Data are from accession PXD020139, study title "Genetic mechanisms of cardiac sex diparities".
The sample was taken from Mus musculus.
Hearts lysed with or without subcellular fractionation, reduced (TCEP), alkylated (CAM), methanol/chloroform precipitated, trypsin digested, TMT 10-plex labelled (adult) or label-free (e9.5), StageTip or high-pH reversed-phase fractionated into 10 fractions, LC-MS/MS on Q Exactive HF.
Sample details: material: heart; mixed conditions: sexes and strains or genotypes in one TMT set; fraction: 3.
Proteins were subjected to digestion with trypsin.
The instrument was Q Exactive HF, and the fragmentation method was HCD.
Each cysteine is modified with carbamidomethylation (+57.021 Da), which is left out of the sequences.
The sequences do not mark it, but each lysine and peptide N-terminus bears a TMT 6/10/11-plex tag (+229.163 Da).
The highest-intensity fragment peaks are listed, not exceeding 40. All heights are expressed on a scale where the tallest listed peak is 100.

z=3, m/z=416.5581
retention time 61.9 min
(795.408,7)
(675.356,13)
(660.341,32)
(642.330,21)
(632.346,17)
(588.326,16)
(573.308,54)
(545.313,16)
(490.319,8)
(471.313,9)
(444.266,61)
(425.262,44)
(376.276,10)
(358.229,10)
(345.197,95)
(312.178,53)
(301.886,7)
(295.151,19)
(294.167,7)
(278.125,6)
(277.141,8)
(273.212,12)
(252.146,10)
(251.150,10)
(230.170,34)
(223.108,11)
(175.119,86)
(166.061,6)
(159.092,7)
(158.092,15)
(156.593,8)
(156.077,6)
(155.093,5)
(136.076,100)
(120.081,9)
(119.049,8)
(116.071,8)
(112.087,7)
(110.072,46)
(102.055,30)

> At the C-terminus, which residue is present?
Arginine, symbol R.

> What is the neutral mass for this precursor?
1246.652 Da, the result of (m/z minus 1.00728) times 3.

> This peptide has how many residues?
8 residues long.

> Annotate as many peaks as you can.
175.12 (y1), 312.18 (y2), 156.59 (y2^2), 425.26 (y3), 588.33 (y4), 675.36 (y5), 345.20 (b1), 444.27 (b2), 573.31 (b3), 660.34 (b4), 158.09 (y1-NH3), 294.17 (y2-H2O), 295.15 (y2-NH3), 642.33 (b4-H2O), 545.31 (a3), 632.35 (a4), 251.15 (int IH), 102.06 (immonium E), 110.07 (immonium H), 112.09 (immonium R-NH3), 136.08 (immonium Y), 230.17 (cleaved tag)

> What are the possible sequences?
- DVESYIHR (99%)

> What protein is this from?
ATP-dependent RNA helicase DDX50 (Ddx50, Q99MJ9), residues 465 to 472 (not unique: other genes encoding it, 1).

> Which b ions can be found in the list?
b1, b2, b3 and b4.